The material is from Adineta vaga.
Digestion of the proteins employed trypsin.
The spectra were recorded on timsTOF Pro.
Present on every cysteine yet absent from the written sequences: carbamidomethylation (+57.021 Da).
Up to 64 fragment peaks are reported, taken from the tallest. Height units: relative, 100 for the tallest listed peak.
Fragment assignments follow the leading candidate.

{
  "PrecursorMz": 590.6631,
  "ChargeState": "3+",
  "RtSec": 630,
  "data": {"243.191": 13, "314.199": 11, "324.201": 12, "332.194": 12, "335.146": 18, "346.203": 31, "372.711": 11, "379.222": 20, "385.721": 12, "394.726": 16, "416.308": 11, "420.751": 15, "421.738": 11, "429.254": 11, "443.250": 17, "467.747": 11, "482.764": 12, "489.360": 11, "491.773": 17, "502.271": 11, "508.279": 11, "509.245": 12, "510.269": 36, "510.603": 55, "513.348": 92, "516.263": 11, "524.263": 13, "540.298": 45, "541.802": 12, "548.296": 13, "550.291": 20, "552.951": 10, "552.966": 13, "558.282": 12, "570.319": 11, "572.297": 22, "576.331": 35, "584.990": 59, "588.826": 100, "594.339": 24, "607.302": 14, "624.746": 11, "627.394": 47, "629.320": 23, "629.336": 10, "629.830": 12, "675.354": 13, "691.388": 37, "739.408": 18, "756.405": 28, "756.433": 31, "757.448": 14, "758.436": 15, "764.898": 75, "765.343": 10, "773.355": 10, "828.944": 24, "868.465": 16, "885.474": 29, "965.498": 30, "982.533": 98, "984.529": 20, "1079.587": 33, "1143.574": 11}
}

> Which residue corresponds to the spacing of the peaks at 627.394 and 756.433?
The distance between the peaks is 129.039, which fits the residue mass of glutamate (E), 129.043.

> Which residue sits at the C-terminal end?
Lysine [K].

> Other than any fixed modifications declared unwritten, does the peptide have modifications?
No modification to report.

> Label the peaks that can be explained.
314.199 y5++ | 346.203 b6++ | 385.721 b7-H2O++ | 394.726 b7++ | 443.250 b8++ | 482.764 y8-H2O++ | 491.773 y8++ | 510.269 y13+++ | 510.603 y13+++ isotope | 513.348 y4+ | 540.298 y9++ | 552.966 y14+++ | 572.297 b10++ | 576.331 b5-H2O+ | 584.990 parent-NH3+++ | 588.826 y10++ | 594.339 b5+ | 627.394 y5+ | 629.320 b11++ | 691.388 b6+ | 739.408 y6-NH3+ | 756.433 y6+ | 764.898 y13++ | 828.944 y14++ | 868.465 b8-NH3+ | 885.474 y7+ | 965.498 y8-NH3+ | 982.533 y8+ | 1079.587 y9+ | 1143.574 b10+

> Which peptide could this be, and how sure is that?
IKHNTPPPEENPLRK, 99%